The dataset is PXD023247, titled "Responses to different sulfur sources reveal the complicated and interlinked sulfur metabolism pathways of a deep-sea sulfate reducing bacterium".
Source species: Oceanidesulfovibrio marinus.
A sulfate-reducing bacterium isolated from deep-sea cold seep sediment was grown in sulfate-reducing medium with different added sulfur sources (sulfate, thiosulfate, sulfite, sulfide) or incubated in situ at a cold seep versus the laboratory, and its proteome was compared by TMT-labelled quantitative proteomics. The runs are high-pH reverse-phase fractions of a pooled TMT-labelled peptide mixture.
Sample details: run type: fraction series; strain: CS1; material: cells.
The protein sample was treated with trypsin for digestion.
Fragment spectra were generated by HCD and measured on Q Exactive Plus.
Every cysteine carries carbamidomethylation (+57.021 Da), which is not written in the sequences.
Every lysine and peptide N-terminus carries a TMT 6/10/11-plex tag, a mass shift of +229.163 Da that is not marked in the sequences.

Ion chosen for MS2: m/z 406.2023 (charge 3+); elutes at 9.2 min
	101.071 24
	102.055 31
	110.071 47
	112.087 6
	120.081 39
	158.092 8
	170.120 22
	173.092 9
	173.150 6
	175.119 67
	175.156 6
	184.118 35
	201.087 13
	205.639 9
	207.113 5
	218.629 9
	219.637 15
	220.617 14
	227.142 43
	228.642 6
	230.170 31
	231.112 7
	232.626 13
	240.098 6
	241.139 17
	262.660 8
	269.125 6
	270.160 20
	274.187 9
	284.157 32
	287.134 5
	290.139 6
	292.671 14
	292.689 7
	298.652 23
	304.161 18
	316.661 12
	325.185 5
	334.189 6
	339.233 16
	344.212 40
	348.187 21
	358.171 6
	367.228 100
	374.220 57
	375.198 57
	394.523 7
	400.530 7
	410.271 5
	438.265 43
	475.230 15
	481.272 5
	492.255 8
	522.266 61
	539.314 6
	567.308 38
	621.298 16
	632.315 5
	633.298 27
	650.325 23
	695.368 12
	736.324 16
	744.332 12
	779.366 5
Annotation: y1 at 175.12; y2 at 274.19; y3 at 492.26; y4 at 621.30; y5 at 736.32; b1 at 344.21; b2 at 481.27; b2^2 at 241.14; b3^2 at 298.65; y1-NH3 at 158.09; y3-NH3 at 475.23; b2-NH3^2 at 232.63; b3-NH3^2 at 290.14; precursor-NH3^3 at 400.53; immonium E at 102.06; immonium H at 110.07; immonium R-NH3 at 112.09; intact tag at 230.17
Candidates:
- NHDEW[Dioxidation]VR - 90%
Chemical formula: C49[13C]4H78N15[15N]O17
Precursor error: +1.3 ppm
Share of listed intensity explained: 29%
Cleavages seen: 6 of 6
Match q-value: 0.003
Residues whose order the peaks leave open: none